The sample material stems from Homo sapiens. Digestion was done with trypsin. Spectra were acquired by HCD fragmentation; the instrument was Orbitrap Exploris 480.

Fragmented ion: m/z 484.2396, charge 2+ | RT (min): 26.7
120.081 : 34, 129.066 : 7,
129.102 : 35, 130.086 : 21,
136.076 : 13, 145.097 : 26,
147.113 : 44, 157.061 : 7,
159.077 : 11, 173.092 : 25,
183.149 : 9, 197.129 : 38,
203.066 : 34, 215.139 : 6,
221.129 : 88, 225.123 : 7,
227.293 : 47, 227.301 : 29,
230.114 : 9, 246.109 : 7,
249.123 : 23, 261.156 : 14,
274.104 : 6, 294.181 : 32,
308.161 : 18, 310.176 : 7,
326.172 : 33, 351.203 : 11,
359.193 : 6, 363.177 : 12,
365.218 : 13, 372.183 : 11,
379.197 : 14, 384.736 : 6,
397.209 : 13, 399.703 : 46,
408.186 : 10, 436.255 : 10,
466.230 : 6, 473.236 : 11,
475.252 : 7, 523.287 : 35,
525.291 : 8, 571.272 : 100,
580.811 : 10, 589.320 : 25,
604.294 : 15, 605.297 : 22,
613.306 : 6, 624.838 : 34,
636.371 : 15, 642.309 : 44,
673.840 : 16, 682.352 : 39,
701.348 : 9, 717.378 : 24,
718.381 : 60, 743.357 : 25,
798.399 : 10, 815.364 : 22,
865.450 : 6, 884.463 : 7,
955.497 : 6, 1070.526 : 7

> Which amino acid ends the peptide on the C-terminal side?
K, that is, lysine.

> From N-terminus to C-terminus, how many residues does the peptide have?
9 residues.

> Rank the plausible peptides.
(-17.03)-QITASSSYK (prob. 99%)

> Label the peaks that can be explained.
129.102 [y(1)-H2O], 130.086 [y(1)-NH3], 136.076 [Imm-Y], 147.113 [y(1)], 197.129 [a(2)], 225.123 [b(2)], 246.109 [int(ASS)], 308.161 [b(3)-H2O], 310.176 [y(2)], 326.172 [b(3)], 363.177 [y(7)-H2O(2+)], 372.183 [y(7)(2+)], 379.197 [b(4)-H2O], 397.209 [b(4)], 466.230 [b(5)-H2O], 571.272 [b(6)], 642.309 [y(6)], 743.357 [y(7)]

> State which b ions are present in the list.
b2, b3, b4 and b6.

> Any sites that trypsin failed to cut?
There are none.

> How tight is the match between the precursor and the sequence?
Since the calculated m/z is 484.2402, the error works out to -1.2 ppm.

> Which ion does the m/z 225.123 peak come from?
m/z 225.123, ion b(2), the first 2 residues (QI), charge 1+.